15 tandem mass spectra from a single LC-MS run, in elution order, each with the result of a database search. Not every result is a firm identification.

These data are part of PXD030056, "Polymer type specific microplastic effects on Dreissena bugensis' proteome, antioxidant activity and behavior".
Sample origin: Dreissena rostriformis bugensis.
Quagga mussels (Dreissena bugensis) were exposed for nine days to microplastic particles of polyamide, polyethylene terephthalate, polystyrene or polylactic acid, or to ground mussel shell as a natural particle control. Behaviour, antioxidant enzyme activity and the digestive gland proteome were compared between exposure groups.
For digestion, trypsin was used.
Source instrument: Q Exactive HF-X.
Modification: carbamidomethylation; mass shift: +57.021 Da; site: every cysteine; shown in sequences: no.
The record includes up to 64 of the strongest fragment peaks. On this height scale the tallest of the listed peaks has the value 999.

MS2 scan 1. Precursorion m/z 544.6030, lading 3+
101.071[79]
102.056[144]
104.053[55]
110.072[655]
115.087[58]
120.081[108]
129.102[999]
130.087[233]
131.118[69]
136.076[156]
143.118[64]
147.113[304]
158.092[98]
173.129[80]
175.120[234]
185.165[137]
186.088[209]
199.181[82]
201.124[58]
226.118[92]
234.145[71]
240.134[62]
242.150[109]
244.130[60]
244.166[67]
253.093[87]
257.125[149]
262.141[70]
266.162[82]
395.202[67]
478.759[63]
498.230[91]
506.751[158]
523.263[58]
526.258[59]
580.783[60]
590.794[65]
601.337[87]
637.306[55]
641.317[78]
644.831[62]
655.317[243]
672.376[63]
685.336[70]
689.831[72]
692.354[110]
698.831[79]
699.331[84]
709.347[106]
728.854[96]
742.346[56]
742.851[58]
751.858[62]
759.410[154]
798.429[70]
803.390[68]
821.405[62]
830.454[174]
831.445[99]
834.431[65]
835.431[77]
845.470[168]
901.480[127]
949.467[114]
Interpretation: RPEDRPFNPAESSK at M+2
ID confidence: very likely
Matched intensity: 36%; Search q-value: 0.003; Protein: FHF complex subunit HOOK-interacting protein C-terminal domain-containing protein (DPMN_112262, A0A9D4QPK7); Stretches of unproven order: R1-D4, R5-N8, P9-A10
Identified fragments: immonium E (102.056), immonium F (120.081), y1-H2O (129.102), y1-NH3 (130.087), y1 (147.113), y2 (234.145), b4 (498.230), b8^2+ (506.751), b10^2+ (590.794), b5-NH3 (637.306), b11^2+ (655.317), b12-H2O^2+ (689.831), b12^2+ (698.831), b12^2+ isotope (699.331), b13^2+ (742.346), b13^2+ isotope (742.851)

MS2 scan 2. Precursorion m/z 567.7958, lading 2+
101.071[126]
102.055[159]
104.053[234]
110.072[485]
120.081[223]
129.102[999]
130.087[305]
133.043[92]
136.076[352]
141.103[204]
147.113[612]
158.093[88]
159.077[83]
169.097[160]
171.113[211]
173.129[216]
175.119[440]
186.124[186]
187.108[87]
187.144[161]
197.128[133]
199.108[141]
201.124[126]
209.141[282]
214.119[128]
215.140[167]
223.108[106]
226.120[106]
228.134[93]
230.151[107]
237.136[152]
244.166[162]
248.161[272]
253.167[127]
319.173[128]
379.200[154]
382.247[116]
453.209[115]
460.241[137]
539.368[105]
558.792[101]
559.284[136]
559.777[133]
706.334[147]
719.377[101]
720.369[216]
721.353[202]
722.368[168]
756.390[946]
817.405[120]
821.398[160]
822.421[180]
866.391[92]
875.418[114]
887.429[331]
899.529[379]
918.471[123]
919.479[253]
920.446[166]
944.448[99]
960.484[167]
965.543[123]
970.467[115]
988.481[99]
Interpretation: IRLEEDMTK
ID confidence: toss-up
Identified fragments: immonium E (102.055), immonium M (104.053), y1-H2O (129.102), y1-NH3 (130.087), y1 (147.113), y2-H2O (230.151), y2 (248.161), b2-NH3 (253.167), y3 (379.200), p-H2O^2+ (558.792), p-NH3^2+ (559.284), b6 (756.390), b7 (887.429), a8 (960.484), b8-H2O (970.467), b8 (988.481)

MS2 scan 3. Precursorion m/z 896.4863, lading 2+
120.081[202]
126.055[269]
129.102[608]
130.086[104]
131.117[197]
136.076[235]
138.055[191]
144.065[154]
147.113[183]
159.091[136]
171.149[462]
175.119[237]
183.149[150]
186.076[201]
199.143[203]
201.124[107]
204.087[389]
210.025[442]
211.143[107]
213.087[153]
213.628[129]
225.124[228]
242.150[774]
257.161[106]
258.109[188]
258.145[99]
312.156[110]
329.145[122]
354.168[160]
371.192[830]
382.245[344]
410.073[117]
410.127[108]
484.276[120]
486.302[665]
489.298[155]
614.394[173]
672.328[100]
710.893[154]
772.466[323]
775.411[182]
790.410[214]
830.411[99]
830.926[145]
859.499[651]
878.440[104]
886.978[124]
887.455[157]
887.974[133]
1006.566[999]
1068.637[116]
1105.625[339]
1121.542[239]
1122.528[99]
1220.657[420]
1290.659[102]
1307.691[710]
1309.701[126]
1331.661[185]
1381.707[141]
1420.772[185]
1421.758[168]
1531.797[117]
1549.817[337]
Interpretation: IQELSDVFSGTKPLTR at M+1
ID confidence: near certain
Matched intensity: 55%; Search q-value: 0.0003; Protein: WASH complex subunit strumpellin (DPMN_091660, A0A9D4L0X5); Stretches of unproven order: I1-Q2, G10-T11, P13-T15
Identified fragments: immonium F (120.081), y1 (175.119), internal-PL-CO (183.149), internal-LS (201.124), internal-PL (211.143), b2-NH3 (225.124), b2 (242.150), internal-QE (258.109), b3-NH3 (354.168), b3 (371.192), b4 (484.276), y4 (486.302), y5 (614.394), y13^2+ (710.893), y7 (772.466), y14^2+ (775.411), y15-NH3^2+ (830.926), y8 (859.499), p-H2O^2+ (886.978), y9 (1006.566), y10 (1105.625), y11 (1220.657), y12-NH3 (1290.659), y12 (1307.691), y13 (1420.772), y14-H2O (1531.797), y14 (1549.817)

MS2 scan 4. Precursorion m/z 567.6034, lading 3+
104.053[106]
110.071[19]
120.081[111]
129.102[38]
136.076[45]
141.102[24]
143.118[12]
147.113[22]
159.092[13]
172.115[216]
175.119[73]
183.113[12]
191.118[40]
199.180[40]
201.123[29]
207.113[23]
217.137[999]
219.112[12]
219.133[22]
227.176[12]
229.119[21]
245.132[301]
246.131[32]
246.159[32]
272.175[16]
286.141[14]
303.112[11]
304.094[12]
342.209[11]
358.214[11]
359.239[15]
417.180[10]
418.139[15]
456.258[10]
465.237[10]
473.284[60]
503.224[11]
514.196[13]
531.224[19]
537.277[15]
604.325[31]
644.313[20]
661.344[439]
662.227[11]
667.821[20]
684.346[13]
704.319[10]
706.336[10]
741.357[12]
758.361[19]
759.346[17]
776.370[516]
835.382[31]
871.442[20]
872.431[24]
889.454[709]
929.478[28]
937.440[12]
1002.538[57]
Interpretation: AFFSGFNPKDVEEGR at M+1
ID confidence: toss-up
Identified fragments: immonium F (120.081), y1 (175.119), a2 (191.118), b2 (219.112), y5-H2O^2+ (286.141), y8^2+ (465.237), y12^2+ (667.821), y6 (704.319), y13^2+ (741.357), y8 (929.478)

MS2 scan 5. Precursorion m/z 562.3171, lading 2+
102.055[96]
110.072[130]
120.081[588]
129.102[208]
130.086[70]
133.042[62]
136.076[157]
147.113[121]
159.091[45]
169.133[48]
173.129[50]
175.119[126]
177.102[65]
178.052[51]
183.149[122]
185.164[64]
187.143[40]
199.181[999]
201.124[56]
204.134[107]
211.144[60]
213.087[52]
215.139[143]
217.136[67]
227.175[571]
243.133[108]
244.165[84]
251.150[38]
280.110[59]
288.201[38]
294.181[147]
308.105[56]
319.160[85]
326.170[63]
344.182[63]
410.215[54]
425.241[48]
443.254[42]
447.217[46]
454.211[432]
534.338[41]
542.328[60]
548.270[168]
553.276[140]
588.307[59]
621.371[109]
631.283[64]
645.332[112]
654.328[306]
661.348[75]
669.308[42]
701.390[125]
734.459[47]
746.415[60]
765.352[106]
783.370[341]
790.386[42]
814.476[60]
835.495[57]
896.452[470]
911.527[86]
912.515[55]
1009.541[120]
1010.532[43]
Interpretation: ILIETVCFK at M+1
ID confidence: near certain
Matched intensity: 64%; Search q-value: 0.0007; Protein: SIS domain-containing protein (DPMN_082898, A0A9D4BHW7); Stretches of unproven order: none
Identified fragments: immonium E (102.055), immonium F (120.081), y1-H2O (129.102), y1-NH3 (130.086), immonium C(cam) (133.042), y1 (147.113), internal-TV-CO (173.129), a2 (199.181), internal-TV (201.124), internal-IE-CO (215.139), b2 (227.175), internal-IE (243.133), internal-CF-CO (280.110), y2 (294.181), internal-CF (308.105), internal-IET-H2O (326.170), internal-IET (344.182), y3 (454.211), y4 (553.276), y5 (654.328), y6 (783.370), y7 (896.452), y8 (1009.541)

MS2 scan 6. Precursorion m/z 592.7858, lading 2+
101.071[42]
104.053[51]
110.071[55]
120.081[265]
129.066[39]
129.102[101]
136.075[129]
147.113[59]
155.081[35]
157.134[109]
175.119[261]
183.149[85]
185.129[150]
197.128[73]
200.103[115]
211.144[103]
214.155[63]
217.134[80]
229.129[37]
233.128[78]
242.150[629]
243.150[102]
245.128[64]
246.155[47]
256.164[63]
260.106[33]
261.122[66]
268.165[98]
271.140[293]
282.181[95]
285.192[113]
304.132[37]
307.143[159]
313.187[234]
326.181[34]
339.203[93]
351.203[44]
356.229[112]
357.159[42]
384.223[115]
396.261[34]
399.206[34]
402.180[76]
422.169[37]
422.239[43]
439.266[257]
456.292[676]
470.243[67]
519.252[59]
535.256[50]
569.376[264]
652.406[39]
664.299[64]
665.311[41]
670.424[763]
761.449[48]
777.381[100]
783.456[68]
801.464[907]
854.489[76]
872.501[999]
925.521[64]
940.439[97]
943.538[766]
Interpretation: FPYLELDCK
ID confidence: very likely
Matched intensity: 13%; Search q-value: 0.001; Protein: Isocitrate dehydrogenase [NADP] (DPMN_020982, A0A9D4NM55); Stretches of unproven order: none
Identified fragments: immonium F (120.081), y1-H2O (129.102), immonium Y (136.075), y1 (147.113), a2 (217.134), b2 (245.128), y2 (307.143), y3 (422.169), y8^2+ (519.252), y4 (535.256), y5 (664.299), y6 (777.381), y7 (940.439)

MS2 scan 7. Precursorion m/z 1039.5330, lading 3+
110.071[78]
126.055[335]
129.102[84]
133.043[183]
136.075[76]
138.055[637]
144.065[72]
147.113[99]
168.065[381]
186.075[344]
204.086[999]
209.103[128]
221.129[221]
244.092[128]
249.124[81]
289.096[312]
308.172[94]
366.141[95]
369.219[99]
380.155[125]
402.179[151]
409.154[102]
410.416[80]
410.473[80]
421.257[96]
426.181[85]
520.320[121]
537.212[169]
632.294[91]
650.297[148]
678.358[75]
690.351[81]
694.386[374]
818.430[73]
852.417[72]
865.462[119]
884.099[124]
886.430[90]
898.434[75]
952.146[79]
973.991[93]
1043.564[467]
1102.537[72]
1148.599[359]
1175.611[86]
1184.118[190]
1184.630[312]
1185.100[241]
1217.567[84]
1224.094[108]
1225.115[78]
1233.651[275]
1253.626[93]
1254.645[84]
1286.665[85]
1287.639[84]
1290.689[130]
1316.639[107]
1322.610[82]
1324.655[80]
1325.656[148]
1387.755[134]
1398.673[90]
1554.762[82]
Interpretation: TFCQLVAPTVVKEVEQGADPQKACAQLK at M+1
ID confidence: very likely
Matched intensity: 30%; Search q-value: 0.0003; Protein: Saposin B-type domain-containing protein (DPMN_024834, A0A9D4LS46); Stretches of unproven order: T1-F2, P8-K12, E13-D19, P20-L27
Identified fragments: y1-H2O (129.102), immonium C(cam) (133.043), y1 (147.113), a2 (221.129), internal-GAD (244.092), b2 (249.124), internal-CQL (402.179), b3 (409.154), b4 (537.212), b5 (650.297), y16^2+ (886.430), y9 (1043.564), y21^2+ (1148.599), y22-NH3^2+ (1175.611), y22^2+ (1184.118), y22^2+ isotope (1184.630), y23^2+ (1233.651)

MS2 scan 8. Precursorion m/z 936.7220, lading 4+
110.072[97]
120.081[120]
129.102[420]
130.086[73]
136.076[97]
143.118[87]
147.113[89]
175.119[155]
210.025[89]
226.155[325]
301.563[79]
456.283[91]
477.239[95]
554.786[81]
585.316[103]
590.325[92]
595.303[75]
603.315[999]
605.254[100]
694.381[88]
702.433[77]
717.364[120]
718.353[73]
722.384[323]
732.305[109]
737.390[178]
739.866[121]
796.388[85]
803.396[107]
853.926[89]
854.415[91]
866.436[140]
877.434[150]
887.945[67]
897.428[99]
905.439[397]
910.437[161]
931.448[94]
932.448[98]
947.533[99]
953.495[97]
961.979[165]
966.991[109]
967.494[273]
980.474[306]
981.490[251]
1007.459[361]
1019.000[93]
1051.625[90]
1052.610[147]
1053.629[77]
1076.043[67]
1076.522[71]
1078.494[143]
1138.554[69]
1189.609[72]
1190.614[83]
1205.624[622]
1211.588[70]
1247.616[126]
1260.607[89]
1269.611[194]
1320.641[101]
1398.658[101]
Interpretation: VDKLEHPKPDFGDLNNLGFGDLDPKNEFINSTR at M+2
ID confidence: toss-up
Alternative assignments: VDKLEHPKPDFGDLN[+0.9840]NLGFGDLDPKNEFINSTR at M+1, toss-up
The extra dalton could be deamidation or an isotope peak.
Protein: Arginine kinase (DPMN_052597, A0A9D4CLS7)
Identified fragments (best match): immonium H (110.072), immonium F (120.081), y1 (175.119), internal-PK (226.155), b4 (456.283), y4 (477.239), y9^2+ (554.786), b5 (585.316), y5 (590.325), y10^2+ (603.315), a6 (694.381), y12^2+ (717.364), b6 (722.384), y6 (737.390), b13^2+ (739.866), y14^2+ (803.396), y7 (866.436), y16^2+ (905.439), b16^2+ (910.437), y25^3+ (932.448), b8 (947.533), y17^2+ (961.979), b17^2+ (966.991), b17^2+ isotope (967.494), y8 (980.474), y18^2+ (1019.000), y10 (1205.624), b22^2+ (1211.588), b23-NH3^2+ (1260.607), y11 (1320.641)

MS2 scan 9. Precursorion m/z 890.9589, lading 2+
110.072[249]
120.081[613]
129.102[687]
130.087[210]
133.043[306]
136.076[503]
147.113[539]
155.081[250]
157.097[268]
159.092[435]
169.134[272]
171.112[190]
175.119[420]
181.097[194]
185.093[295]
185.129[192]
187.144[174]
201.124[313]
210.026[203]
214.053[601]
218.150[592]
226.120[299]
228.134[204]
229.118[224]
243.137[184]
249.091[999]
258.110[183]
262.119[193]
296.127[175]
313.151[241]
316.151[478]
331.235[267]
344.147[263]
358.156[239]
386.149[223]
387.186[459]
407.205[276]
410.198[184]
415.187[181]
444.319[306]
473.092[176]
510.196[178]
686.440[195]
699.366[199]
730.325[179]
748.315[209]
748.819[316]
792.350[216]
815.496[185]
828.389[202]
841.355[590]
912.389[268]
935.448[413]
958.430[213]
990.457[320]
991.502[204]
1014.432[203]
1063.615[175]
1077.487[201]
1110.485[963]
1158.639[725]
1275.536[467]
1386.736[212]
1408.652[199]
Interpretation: unassigned

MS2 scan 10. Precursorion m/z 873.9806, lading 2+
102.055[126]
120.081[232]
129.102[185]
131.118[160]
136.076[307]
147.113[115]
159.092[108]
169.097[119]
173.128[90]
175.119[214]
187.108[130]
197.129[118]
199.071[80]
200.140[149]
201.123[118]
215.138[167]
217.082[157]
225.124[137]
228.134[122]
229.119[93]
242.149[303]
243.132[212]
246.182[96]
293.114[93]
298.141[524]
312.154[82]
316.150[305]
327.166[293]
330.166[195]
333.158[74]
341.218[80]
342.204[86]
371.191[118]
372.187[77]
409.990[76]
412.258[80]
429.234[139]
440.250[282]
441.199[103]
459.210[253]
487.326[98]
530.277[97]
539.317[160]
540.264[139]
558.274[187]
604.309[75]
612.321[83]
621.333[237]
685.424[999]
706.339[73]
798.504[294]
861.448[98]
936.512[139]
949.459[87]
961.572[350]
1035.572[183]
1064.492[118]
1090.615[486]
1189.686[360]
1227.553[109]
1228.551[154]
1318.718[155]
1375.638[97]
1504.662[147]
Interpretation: VST[+27.9949]LEVEYLPTQVIK
ID confidence: very likely
Matched intensity: 69%; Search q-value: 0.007; Protein: Uncharacterized protein (DPMN_105037, A0A9D4HGB3); Stretches of unproven order: V1-S2, P10-T11, Q12-I14
Identified fragments: immonium E (102.055), y1-H2O (129.102), immonium Y (136.076), y1 (147.113), b2-H2O (169.097), b2 (187.108), internal-ST[+27.9949]-H2O (199.071), internal-QV-CO (200.140), internal-EV-CO (201.123), internal-T[+27.9949]L-CO (215.138), internal-ST[+27.9949] (217.082), internal-T[+27.9949]L-H2O (225.124), internal-QV (228.134), internal-EV (229.119), internal-T[+27.9949]L (243.132), internal-EY (293.114), b3-H2O (298.141), internal-ST[+27.9949]L-H2O (312.154), b3 (316.150), internal-PTQ (327.166), internal-ST[+27.9949]L (330.166), internal-QVI (341.218), internal-LEV (342.204), b4 (429.234), internal-LPTQ (440.250), internal-ST[+27.9949]LE (459.210), y4 (487.326), internal-PTQVI (539.317), b5-H2O (540.264), b5 (558.274), y6 (685.424), y7 (798.504), b8 (949.459), y8 (961.572), y9 (1090.615), y10 (1189.686), y11 (1318.718)

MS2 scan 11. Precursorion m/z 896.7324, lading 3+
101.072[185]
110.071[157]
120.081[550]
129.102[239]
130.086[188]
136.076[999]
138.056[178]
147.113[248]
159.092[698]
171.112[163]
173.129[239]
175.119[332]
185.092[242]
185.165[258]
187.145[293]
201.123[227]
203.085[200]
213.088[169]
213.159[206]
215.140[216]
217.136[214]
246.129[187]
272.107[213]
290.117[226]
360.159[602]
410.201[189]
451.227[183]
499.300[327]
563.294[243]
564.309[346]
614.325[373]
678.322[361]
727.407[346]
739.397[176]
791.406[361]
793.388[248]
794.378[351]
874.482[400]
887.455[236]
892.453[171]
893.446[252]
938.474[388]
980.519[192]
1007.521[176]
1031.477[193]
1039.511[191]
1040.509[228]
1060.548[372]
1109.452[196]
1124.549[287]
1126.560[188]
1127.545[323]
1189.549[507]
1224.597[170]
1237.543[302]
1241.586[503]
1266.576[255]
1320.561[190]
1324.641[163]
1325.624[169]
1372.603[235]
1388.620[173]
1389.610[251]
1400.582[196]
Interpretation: TTEYNDRNDQYYWFLDALGM[+15.9949]R at M+1
ID confidence: very likely
Matched intensity: 36%; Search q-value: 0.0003; Protein: glutamate--tRNA ligase (DPMN_099583, A0A9D4LF73); Stretches of unproven order: T1-D9, Q10-Y11, A17-M20
Identified fragments: immonium Q (101.072), immonium F (120.081), immonium Y (136.076), immonium W (159.092), y1 (175.119), b2-H2O (185.092), y5-CH4SO (499.300), y5 (563.294), y6-CH4SO (614.325), y6 (678.322), y7-CH4SO (727.407), y7 (791.406), y8 (938.474), y9-CH4SO (1060.548), b9 (1109.452), y9 (1124.549), b11 (1400.582)

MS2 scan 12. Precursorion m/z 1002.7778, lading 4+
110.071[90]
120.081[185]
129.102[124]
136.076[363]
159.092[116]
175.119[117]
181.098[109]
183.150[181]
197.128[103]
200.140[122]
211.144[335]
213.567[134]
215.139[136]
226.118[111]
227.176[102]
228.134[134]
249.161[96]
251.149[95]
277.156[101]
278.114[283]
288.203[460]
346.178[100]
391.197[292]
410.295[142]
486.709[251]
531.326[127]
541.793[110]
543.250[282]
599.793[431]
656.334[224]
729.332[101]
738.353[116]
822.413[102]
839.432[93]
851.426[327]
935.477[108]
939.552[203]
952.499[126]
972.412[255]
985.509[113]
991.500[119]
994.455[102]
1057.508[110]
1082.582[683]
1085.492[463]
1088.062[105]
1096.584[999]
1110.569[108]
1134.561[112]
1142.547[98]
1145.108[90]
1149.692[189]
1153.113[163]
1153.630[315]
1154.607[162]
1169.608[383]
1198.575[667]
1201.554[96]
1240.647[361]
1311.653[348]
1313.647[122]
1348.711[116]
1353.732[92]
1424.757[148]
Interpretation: HLTETM[+15.9949]NELLIYNIIPIINTNDAIASPPELDKDLR at M+2
ID confidence: very likely
Matched intensity: 73%; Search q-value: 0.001; Protein: Delta-1-pyrroline-5-carboxylate synthase (DPMN_165138, A0A9D4EWJ9); Stretches of unproven order: H1-L2, T3-M6, N7-E8, Y12-I14, P16-I17, I18-D22, P27-D31, K32-D33
Identified fragments: immonium H (110.071), immonium Y (136.076), y1 (175.119), internal-IP-CO (183.150), internal-LT-H2O (197.128), internal-NI-CO (200.140), internal-IP (211.144), internal-LT (215.139), internal-LL (227.176), internal-NI (228.134), internal-IY-CO (249.161), b2 (251.149), internal-IY (277.156), internal-YN (278.114), y2 (288.203), internal-IYN (391.197), b8^2+ (486.709), y4 (531.326), y9^2+ (541.793), b9^2+ (543.250), b10^2+ (599.793), b11^2+ (656.334), b6 (729.332), b14^2+ (851.426), b8 (972.412), y18^2+ (991.500), y9 (1082.582), b9 (1085.492), y20-NH3^2+ (1088.062), y20^2+ (1096.584), y21^2+ (1153.113), y10 (1169.608), b10 (1198.575), y11 (1240.647), b11 (1311.653), y12 (1353.732), y13 (1424.757)

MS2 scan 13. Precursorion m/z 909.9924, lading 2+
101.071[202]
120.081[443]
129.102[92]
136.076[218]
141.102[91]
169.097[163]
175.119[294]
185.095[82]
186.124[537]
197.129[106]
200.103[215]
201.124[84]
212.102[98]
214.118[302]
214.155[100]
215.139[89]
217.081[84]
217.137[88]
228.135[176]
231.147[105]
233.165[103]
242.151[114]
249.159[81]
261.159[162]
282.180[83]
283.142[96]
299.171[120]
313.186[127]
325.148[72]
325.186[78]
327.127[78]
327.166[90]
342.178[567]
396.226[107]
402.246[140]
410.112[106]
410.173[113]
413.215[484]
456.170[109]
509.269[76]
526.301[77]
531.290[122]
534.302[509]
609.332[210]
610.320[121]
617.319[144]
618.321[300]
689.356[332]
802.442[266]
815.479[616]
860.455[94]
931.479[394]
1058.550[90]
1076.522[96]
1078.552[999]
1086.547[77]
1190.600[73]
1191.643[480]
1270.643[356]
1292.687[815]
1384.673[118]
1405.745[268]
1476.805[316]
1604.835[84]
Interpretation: NVQALTIFEIASELNR at M+1
ID confidence: near certain
Matched intensity: 65%; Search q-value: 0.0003; Protein: Dihydrolipoamide acetyltransferase component of pyruvate dehydrogenase complex (DPMN_092180, A0A9D4L3F9); Stretches of unproven order: N1-V2, L14-N15
Identified fragments: immonium Q (101.071), immonium F (120.081), y1 (175.119), a2 (186.124), internal-LT-H2O (197.129), internal-QA (200.103), b2 (214.118), internal-LT (215.139), internal-SE (217.081), internal-VQ (228.135), internal-IF-CO (233.165), internal-IF (261.159), internal-VQA (299.171), internal-QAL (313.186), b3-NH3 (325.148), b3 (342.178), y3 (402.246), b4 (413.215), b5-NH3 (509.269), b5 (526.301), y4 (531.290), b6-H2O (609.332), b6-NH3 (610.320), y5 (618.321), y6 (689.356), y7 (802.442), y8 (931.479), y9 (1078.552), y10 (1191.643), y11 (1292.687), y13 (1476.805)

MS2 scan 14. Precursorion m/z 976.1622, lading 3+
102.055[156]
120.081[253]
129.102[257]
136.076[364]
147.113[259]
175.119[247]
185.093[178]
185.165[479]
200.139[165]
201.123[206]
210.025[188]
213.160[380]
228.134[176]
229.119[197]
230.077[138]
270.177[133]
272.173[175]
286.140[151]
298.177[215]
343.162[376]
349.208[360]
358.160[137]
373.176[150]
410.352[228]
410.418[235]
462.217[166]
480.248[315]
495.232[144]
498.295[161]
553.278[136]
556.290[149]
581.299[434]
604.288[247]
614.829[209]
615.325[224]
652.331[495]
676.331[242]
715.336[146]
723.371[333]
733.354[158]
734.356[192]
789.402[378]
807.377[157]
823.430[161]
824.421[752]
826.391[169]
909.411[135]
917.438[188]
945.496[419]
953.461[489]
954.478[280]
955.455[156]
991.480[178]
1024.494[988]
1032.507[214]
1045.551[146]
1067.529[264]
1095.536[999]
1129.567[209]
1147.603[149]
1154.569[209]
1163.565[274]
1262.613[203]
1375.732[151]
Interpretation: VIN[+0.9840]GLYQGVTTVELDNLAAETAATMTTK at M+1
ID confidence: very likely
Matched intensity: 61%; Protein: Ribonucleoside-diphosphate reductase large subunit (DPMN_107121, A0A9D4QKL4); Stretches of unproven order: V1-I2, N3-L5, Y6-Q7, G8-V9, V12-E13, L14-L17
Identified fragments: immonium E (102.055), y1-H2O (129.102), immonium Y (136.076), y1 (147.113), a2 (185.165), internal-NL-CO (200.139), internal-VT (201.123), b2 (213.160), internal-NL (228.134), internal-IN[+0.9840] (229.119), internal-DN (230.077), internal-IN[+0.9840]G (286.140), internal-LDN (343.162), y3 (349.208), internal-ELD (358.160), y4 (480.248), b5 (498.295), y5 (581.299), y6 (652.331), y7 (723.371), b7 (789.402), y8-NH3 (807.377), y8 (824.421), b9 (945.496), y9 (953.461), y10 (1024.494), y11 (1095.536), b11 (1147.603), y24-NH3^2+ (1262.613), b13 (1375.732)

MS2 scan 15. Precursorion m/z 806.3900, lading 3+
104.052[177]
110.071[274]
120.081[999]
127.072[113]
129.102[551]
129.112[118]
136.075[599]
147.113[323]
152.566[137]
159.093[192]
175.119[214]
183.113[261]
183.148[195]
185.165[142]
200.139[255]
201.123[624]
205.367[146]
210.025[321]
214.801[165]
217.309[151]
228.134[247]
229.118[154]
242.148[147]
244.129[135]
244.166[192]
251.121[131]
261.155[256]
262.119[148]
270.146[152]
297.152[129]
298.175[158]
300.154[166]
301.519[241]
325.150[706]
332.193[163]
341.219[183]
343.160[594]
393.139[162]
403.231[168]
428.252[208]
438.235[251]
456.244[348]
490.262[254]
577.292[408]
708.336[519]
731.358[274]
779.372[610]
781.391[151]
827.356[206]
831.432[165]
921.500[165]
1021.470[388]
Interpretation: EVNLLSSIYDNFNQAMSSAANK at M+1
ID confidence: near certain
Matched intensity: 67%; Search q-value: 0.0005; Protein: Coiled-coil domain-containing protein 93 (DPMN_062240, A0A9D4C8I1); Stretches of unproven order: E1-V2, L5-F12, N13-Q14
Identified fragments: immonium M (104.052), immonium F (120.081), y1-H2O (129.102), immonium Y (136.075), y1 (147.113), internal-NL-CO (200.139), a2 (201.123), internal-NL (228.134), b2 (229.118), y2-NH3 (244.129), y2 (261.155), internal-NF (262.119), b3-H2O (325.150), y3 (332.193), internal-NLL (341.219), b3 (343.160), internal-YDN (393.139), y4 (403.231), a4 (428.252), b4-H2O (438.235), b4 (456.244), y5 (490.262), y6 (577.292), y7 (708.336), y8 (779.372), y10 (1021.470)